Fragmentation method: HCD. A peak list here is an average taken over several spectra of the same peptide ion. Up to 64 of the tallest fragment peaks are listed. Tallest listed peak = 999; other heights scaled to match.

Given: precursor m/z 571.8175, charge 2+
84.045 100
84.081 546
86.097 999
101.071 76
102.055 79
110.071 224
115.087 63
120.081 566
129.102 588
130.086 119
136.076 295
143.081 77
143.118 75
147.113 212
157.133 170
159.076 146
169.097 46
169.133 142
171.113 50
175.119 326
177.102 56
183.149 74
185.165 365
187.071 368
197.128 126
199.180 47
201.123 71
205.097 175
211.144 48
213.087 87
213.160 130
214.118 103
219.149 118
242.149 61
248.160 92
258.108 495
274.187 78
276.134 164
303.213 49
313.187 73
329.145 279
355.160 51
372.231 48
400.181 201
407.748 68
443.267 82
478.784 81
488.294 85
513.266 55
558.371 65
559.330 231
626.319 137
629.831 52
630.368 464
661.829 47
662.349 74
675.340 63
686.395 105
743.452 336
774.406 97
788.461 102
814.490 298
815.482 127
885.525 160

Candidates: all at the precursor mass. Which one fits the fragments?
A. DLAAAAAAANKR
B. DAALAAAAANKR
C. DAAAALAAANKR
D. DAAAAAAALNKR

It is C, DAAAALAAANKR. Series b and y, matched ions: 6 for A, 11 for B, 17 for C and 13 for D.

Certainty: 0.99
Marked peaks: 86.10 L/I immonium, 84.08 K-17 immonium, 258.11 b3, 630.37 y6, 187.07 b2, 743.45 y7, 175.12 y1, 814.49 y8, 329.15 b4, 559.33 y5, 400.18 b5, 885.53 y9, 159.08 a2, 815.48 y8 M+1, 214.12 int. AAA, 488.29 y4, 443.27 y9^2+, 478.78 y10^2+, 143.08 int. AA, 407.75 y8^2+, 115.09 int. AA-28, 513.27 b6, 303.21 y2, 372.23 y7^2+